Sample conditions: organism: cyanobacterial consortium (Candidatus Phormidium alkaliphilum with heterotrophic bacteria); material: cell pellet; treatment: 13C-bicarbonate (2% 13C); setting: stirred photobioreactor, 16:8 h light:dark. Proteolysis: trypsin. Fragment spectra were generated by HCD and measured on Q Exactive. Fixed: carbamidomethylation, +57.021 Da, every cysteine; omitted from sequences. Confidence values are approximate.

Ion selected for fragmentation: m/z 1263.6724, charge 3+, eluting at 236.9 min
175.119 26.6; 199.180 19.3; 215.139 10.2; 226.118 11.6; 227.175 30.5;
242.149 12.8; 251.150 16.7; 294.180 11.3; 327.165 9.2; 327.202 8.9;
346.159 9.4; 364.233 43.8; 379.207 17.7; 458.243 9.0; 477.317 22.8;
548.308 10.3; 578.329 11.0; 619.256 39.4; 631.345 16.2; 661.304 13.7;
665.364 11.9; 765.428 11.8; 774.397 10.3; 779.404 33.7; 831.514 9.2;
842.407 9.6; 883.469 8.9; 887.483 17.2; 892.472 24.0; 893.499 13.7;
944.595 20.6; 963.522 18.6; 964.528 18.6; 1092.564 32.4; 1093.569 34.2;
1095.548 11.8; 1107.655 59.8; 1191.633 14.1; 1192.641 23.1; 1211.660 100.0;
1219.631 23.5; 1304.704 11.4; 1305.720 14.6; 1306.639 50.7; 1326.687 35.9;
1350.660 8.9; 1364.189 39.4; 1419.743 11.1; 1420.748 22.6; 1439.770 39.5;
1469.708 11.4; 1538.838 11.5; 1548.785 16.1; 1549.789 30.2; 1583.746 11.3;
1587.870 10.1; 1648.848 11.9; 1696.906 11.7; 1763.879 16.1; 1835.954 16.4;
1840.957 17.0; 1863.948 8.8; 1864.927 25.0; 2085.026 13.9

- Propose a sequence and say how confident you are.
  LHLIPSGILYPQTECIIGSGTVIDPQVLIEELDR, probability 0.99

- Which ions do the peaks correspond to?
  {"y1": 175.119, "y6": 774.397, "y7": 887.483, "y10": 1211.660, "y11": 1326.687, "y12": 1439.770, "y13": 1538.838, "y15": 1696.906, "y16(2+)": 892.472, "y17": 1840.957, "b2": 251.150, "b3": 364.233, "b4": 477.317, "b8": 831.514, "b9": 944.595, "b10": 1107.655, "b16": 1835.954, "y16-18(2+)": 883.469, "int(PQT)": 327.165, "int(PSGILY)": 631.345}

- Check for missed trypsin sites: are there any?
  The peptide contains none.

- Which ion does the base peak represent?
  That peak, m/z 1211.660, is y10: the last 10 residues (PQVLIEELDR), charge 1+.

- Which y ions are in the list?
  y1, y6, y7, y10, y11, y12, y13, y15, y16 and y17.

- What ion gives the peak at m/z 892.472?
  The peak at m/z 892.472 is assigned to y16(2+), which represents the last 16 residues (SGTVIDPQVLIEELDR), charge 2+.